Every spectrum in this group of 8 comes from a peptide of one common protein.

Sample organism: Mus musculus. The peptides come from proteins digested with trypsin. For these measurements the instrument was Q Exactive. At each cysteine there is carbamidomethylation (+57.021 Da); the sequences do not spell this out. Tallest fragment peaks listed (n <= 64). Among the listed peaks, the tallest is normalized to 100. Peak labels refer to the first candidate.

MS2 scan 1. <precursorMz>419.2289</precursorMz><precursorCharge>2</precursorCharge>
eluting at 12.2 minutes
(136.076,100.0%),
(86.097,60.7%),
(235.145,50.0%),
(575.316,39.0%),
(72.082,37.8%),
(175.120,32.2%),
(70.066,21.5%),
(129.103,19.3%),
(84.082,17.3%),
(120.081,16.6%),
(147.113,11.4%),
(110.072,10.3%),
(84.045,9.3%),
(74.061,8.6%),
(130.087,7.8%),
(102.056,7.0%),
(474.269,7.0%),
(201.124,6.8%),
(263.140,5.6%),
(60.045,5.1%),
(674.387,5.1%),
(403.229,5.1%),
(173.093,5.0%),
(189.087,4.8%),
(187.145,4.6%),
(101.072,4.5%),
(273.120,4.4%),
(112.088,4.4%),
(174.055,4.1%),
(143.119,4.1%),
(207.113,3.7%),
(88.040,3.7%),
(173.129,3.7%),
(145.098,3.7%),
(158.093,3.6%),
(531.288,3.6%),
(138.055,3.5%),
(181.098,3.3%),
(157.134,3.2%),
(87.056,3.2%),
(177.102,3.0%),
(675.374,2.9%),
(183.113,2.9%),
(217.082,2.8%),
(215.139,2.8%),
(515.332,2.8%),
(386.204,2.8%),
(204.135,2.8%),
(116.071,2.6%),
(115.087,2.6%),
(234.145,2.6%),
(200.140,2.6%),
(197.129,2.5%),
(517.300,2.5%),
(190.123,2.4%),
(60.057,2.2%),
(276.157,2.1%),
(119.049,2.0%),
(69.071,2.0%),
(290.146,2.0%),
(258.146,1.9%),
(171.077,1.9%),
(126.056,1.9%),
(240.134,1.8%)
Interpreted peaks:
- 72.082: immonium V
- 74.061: immonium T
- 86.097: immonium L/I
- 88.040: immonium D
- 112.088: immonium R-NH3
- 136.076: immonium Y
- 145.098: TA-CO internal
- 158.093: y1-NH3+
- 173.093: TA internal
- 173.129: VT-CO internal
- 175.120: y1+
- 183.113: VT-H2O internal
- 201.124: VT internal
- 235.145: a2+
- 263.140: b2+
- 273.120: y2-NH3+
- 290.146: y2+
- 386.204: y3-NH3+
- 403.229: y3+
- 474.269: y4+
- 575.316: y5+
- 674.387: y6+
Matches:
  YVTAIDR: 99%

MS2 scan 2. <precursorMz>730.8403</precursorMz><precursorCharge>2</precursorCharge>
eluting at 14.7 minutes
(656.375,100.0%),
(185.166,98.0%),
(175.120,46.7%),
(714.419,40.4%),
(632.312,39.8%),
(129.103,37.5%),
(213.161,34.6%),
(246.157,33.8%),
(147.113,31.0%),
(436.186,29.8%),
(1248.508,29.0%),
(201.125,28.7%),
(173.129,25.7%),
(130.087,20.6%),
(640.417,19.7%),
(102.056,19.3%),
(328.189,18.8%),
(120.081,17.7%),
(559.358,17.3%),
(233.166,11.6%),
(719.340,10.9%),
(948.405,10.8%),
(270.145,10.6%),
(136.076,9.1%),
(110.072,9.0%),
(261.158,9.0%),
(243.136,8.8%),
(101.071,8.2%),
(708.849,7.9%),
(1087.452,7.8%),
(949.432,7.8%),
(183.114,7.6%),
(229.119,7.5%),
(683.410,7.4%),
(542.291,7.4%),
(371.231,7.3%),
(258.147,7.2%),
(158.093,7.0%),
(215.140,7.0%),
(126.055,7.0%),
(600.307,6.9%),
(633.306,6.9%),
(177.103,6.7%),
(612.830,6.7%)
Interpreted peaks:
- 102.056: immonium E
- 129.103: y1-H2O+
- 130.087: y1-NH3+
- 147.113: y1+
- 185.166: a2+
- 213.161: b2+
- 258.147: y2-H2O+
- 328.189: b3+
- 436.186: y3+
- 632.312: y5+
- 719.340: y6+
- 948.405: y8+
- 1248.508: y11+
Matches:
  VLDANDNSPVCEK: 99%

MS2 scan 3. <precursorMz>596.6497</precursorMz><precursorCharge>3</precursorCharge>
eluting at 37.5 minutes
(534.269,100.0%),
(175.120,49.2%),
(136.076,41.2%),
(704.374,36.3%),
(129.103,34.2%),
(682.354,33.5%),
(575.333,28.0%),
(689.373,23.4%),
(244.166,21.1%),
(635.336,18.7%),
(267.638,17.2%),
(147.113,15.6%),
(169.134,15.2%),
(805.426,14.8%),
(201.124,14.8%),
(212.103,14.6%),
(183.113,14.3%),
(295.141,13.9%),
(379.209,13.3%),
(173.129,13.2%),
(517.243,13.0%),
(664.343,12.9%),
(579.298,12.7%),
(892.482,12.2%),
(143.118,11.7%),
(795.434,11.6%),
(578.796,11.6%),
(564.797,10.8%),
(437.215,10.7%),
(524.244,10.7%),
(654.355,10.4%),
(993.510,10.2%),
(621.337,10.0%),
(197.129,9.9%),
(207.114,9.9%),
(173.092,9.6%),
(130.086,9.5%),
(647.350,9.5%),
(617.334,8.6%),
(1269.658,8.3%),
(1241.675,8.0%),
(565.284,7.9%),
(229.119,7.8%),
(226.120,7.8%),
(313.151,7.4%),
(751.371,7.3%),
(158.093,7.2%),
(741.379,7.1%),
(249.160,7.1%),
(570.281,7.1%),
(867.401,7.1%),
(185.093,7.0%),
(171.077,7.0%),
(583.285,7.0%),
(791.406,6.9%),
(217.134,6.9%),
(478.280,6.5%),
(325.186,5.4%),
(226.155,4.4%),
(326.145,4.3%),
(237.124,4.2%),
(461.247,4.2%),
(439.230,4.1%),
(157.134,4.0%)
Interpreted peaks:
- 158.093: y1-NH3+
- 173.129: a2+
- 175.120: y1+
- 183.113: b2-H2O+
- 201.124: b2+
- 267.638: y4++
- 326.145: SHT internal
- 437.215: y3+
- 439.230: b4+
- 517.243: y4-NH3+
- 534.269: y4+
- 583.285: b6+
- 647.350: y5+
- 654.355: a7+
- 664.343: b7-H2O+
- 682.354: b7+
- 704.374: y6+
- 795.434: b8+
- 805.426: y7+
- 993.510: y9+
Matches:
  ISHTSGVLSTTGIPFDR: 99%

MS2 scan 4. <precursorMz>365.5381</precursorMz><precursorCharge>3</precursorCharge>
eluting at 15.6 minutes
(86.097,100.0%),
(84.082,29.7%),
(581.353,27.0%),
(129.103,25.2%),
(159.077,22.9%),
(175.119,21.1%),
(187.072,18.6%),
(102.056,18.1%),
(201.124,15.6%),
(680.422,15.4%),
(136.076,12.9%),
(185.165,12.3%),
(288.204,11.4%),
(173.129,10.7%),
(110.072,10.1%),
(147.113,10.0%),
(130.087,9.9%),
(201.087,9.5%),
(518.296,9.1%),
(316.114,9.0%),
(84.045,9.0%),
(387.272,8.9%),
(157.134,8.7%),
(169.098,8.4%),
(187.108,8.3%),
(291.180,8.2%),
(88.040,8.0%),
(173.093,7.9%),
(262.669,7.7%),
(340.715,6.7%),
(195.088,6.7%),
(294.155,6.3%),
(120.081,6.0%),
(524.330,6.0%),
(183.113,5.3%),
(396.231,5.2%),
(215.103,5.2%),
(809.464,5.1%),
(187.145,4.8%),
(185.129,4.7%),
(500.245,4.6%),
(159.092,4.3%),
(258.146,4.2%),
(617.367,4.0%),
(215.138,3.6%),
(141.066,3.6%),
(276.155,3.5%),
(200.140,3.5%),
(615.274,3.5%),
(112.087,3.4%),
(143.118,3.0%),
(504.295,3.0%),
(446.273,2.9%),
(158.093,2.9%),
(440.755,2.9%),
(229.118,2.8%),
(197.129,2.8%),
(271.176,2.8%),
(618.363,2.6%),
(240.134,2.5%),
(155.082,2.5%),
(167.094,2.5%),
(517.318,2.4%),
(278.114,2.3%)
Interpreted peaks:
- 84.045: immonium E-H2O
- 86.097: immonium L/I
- 88.040: immonium D
- 102.056: immonium E
- 110.072: immonium H
- 112.087: immonium R-NH3
- 158.093: y1-NH3+
- 159.077: DA-CO internal
- 167.094: GH-CO internal
- 173.093: AE-CO internal
- 175.119: y1+
- 187.072: DA internal
- 187.108: a2+
- 195.088: GH internal
- 201.087: AE internal
- 201.124: EV-CO internal
- 215.103: b2+
- 229.118: EV internal
- 258.146: a3+
- 262.669: y4++
- 271.176: y2-NH3+
- 288.204: y2+
- 291.180: y5++
- 294.155: VGH internal
- 316.114: DAE internal
- 340.715: y6++
- 387.272: y3+
- 396.231: y7-H2O++
- 440.755: y8++
- 524.330: y4+
- 581.353: y5+
- 680.422: y6+
- 809.464: y7+
Matches:
  VDAEVGHVIR: 99%

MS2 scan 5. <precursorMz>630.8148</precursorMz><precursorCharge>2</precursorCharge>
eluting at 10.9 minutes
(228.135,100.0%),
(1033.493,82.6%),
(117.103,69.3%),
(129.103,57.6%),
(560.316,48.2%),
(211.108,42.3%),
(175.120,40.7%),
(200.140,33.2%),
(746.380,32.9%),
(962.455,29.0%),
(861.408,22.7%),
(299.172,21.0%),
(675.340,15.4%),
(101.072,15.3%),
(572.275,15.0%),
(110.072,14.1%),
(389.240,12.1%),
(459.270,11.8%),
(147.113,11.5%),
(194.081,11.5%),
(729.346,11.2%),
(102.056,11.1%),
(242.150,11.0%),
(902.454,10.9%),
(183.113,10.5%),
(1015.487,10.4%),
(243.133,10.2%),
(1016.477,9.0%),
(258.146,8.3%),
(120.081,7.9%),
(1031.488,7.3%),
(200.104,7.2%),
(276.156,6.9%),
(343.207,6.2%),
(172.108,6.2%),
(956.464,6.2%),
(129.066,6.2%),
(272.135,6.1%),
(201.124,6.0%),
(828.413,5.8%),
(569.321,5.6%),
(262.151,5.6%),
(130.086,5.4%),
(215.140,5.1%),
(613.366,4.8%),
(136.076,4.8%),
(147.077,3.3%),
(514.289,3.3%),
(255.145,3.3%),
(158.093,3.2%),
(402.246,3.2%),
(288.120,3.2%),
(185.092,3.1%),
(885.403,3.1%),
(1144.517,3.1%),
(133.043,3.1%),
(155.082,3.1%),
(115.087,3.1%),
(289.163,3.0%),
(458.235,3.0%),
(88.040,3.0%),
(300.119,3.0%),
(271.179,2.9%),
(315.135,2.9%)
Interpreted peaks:
- 88.040: immonium D
- 101.072: immonium Q
- 158.093: y1-NH3+
- 172.108: QA-CO internal
- 175.120: y1+
- 200.104: QA internal
- 200.140: a2+
- 211.108: b2-NH3+
- 228.135: b2+
- 271.179: a3+
- 272.135: y2-NH3+
- 288.120: ATD internal
- 289.163: y2+
- 299.172: b3+
- 402.246: y3+
- 459.270: y4+
- 560.316: y5+
- 572.275: y11-H2O++
- 675.340: y6+
- 746.380: y7+
- 861.408: y8+
- 962.455: y9+
- 1015.487: y10-H2O+
- 1033.493: y10+
- 1144.517: y11-NH3+
Matches:
  VQATDADTGLNR: 99%

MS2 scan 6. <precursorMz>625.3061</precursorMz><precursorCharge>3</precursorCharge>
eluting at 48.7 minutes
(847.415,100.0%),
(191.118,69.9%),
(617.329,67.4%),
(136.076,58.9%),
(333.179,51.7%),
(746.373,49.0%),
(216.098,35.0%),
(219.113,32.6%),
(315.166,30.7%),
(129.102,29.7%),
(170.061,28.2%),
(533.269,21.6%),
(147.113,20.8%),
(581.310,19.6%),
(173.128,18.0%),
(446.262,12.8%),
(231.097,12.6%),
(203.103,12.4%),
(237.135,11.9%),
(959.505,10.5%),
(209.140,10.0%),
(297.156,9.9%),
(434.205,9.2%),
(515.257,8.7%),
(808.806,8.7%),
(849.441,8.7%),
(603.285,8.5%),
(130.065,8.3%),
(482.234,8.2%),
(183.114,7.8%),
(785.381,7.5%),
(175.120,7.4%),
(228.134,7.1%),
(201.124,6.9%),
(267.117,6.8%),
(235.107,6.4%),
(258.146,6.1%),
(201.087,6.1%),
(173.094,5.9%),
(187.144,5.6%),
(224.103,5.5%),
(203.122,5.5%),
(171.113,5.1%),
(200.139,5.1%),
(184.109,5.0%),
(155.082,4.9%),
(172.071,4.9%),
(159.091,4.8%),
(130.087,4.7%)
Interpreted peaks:
- 129.102: y1-H2O+
- 130.087: y1-NH3+
- 136.076: immonium Y
- 147.113: y1+
- 171.113: IG internal
- 172.071: GN internal
- 173.128: SI-CO internal
- 183.114: SI-H2O internal
- 191.118: a2+
- 200.139: QV-CO internal
- 201.124: SI internal
- 203.103: TE-CO internal
- 216.098: SQ internal
- 219.113: b2+
- 228.134: QV internal
- 231.097: TE internal
- 235.107: FS internal
- 258.146: y2-H2O+
- 315.166: y3-H2O+
- 333.179: y3+
- 434.205: b4+
- 446.262: y4+
- 515.257: b5-H2O+
- 533.269: b5+
- 617.329: y6+
- 746.373: y7+
- 847.415: y8+
Matches:
  AFSQVMYSITEGNIGEK: 99%

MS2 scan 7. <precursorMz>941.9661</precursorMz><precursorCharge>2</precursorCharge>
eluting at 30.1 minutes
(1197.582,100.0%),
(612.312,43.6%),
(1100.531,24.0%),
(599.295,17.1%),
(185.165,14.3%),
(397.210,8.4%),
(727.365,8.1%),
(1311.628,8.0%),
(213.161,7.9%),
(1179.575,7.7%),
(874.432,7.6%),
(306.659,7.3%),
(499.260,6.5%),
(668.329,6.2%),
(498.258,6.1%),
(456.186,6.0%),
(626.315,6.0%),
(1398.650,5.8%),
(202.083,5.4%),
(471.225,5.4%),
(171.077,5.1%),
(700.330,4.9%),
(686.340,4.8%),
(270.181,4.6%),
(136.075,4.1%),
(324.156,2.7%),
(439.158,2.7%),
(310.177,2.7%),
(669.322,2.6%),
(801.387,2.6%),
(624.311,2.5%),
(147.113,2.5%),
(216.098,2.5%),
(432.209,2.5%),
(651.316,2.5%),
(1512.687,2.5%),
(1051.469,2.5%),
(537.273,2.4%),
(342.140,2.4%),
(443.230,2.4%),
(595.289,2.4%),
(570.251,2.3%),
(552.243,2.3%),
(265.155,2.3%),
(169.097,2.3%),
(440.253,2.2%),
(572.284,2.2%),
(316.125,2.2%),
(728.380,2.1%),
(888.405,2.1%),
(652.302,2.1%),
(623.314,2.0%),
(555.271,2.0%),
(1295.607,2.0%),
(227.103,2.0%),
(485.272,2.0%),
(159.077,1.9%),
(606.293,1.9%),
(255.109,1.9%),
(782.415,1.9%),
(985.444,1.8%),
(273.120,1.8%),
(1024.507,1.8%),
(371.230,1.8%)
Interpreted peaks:
- 136.075: immonium Y
- 147.113: y1+
- 159.077: GT internal
- 185.165: a2+
- 202.083: NS internal
- 213.161: b2+
- 216.098: TN internal
- 227.103: PE internal
- 255.109: GTN-H2O internal
- 270.181: b3+
- 273.120: GTN internal
- 310.177: y2+
- 316.125: NSN internal
- 324.156: PPE internal
- 371.230: b4+
- 397.210: y3+
- 471.225: PPEF internal
- 485.272: b5+
- 498.258: y4+
- 555.271: b6-NH3+
- 599.295: y10++
- 626.315: y5+
- 668.329: b7-H2O+
- 669.322: b7-NH3+
- 686.340: b7+
- 700.330: PPEFTQ internal
- 727.365: y6+
- 874.432: y7+
- 1100.531: y9+
- 1179.575: y10-H2O+
- 1197.582: y10+
- 1311.628: y11+
- 1398.650: y12+
- 1512.687: y13+
Matches:
  VLGTNSNPPEFTQTSYK: 99%

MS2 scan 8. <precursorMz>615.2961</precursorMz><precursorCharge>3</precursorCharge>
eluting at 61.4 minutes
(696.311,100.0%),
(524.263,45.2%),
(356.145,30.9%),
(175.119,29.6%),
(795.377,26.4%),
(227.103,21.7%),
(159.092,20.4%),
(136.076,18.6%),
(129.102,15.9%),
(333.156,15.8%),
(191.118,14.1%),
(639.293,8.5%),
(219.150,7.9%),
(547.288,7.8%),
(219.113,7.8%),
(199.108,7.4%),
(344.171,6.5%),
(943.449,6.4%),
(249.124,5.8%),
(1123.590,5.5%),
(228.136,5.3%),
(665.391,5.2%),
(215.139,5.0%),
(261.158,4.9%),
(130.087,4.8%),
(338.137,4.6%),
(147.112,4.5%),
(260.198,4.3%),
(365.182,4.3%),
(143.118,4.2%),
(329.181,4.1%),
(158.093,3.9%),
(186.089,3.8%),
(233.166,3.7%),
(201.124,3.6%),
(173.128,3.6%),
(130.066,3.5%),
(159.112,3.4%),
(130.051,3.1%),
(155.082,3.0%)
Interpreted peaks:
- 136.076: immonium Y
- 158.093: y1-NH3+
- 159.092: immonium W
- 175.119: y1+
- 186.089: AN internal
- 191.118: a2+
- 199.108: TP internal
- 215.139: LT internal
- 219.113: b2+
- 227.103: PE internal
- 228.136: NL internal
- 329.181: NLT internal
- 333.156: b3+
- 338.137: PEE-H2O internal
- 344.171: y2-NH3+
- 356.145: PEE internal
- 524.263: y3+
- 547.288: b5+
- 639.293: y4+
- 696.311: y5+
- 795.377: y6+
Matches:
  FANLTPEEFVGDYWR: 99%

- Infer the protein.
  FAT atypical cadherin 1 (Fat1, A0A1L1SQU7).